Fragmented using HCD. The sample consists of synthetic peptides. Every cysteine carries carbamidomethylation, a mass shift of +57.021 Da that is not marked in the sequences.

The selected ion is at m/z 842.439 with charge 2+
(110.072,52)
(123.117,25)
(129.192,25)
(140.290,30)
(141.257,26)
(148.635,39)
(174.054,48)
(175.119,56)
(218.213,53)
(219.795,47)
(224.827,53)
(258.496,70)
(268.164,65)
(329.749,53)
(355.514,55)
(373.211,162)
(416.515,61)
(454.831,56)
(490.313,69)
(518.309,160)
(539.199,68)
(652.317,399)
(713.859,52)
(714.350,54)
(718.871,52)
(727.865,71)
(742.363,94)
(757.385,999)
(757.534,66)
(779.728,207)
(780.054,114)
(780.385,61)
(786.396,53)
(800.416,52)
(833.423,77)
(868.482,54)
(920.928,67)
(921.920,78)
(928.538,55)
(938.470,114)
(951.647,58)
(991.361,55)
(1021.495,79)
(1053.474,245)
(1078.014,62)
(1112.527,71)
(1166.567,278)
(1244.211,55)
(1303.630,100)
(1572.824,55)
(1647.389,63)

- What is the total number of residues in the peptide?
  Peptide length = 15 residues.

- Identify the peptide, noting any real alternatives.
  GLPLHLDSVDAVYER
Confidence in the match: near certain

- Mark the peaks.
  110.072 → Imm-H
175.119 → y1
268.164 → b3
490.313 → a5
518.309 → b5
652.317 → y11^2
757.385 → y13^2
833.423 → prec-18^2
938.470 → y8
1053.474 → y9
1166.567 → y10
1303.630 → y11

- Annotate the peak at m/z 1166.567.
  At m/z 1166.567: y10, corresponding to the last 10 residues (LDSVDAVYER), charge 1+.

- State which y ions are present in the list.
  y1, y8, y9, y10, y11 and y13.